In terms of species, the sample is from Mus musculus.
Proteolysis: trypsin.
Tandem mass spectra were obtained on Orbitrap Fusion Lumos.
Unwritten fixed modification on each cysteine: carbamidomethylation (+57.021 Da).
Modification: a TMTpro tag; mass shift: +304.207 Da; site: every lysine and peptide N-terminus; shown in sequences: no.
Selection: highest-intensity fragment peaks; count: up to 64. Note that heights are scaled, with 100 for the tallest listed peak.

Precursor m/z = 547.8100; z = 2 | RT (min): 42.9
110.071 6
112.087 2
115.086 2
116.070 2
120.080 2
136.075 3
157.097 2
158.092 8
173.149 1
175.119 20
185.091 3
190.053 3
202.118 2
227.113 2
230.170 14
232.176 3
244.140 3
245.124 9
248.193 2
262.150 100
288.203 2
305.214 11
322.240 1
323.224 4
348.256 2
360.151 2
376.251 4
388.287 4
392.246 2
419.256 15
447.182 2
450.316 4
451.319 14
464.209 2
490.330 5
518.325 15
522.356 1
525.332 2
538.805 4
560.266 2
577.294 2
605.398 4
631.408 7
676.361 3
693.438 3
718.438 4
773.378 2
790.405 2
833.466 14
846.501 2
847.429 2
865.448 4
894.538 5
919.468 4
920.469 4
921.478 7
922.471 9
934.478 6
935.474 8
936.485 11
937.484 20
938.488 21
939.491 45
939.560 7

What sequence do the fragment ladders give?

The precursor ion (m/z 547.8100, charge 2+) has a neutral mass of 1093.605 Da.

y ladder from the C-terminus, baseline water + proton = 19.018:
y1 175.119: +156.101 = R
y2 262.150: +87.031 = S
y4 464.209: +202.059 = a gap that may be A + M, or D + S (this step gives no order)
y5 577.294: +113.085 = L/I
y6 676.361: +99.067 = V
Step from the final y ion to the whole peptide (MH+): 418.25 = N with the terminal +304.21

b ions, from the N-terminus, starting at a proton (1.007):
b1 419.256: +418.249 = N with the terminal +304.21
b2 518.325: +99.069 = V
b3 631.408: +113.083 = L/I
b4 718.438: +87.030 = S
b5 833.466: +115.028 = D
The gap from the last b ion to the whole peptide (MH+, less water) is 243.14, which corresponds to a gap that may be R + S (this step gives no order)

Match: NVLSDSR, calculated mass 1093.605 Da. The mass differences alone cannot distinguish L from I.

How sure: 99%
Interpreted peaks: 175.12 -> y1, 262.15 -> y2, 464.21 -> y4, 577.29 -> y5, 676.36 -> y6, 419.26 -> b1, 518.33 -> b2, 631.41 -> b3, 718.44 -> b4, 833.47 -> b5, 158.09 -> y1-NH3, 244.14 -> y2-H2O, 245.12 -> y2-NH3, 360.15 -> y3-NH3, 447.18 -> y4-NH3, 560.27 -> y5-NH3, 490.33 -> a2, 538.81 -> precursor-H2O 2+, 112.09 -> imm. R-NH3, 305.21 -> whole tag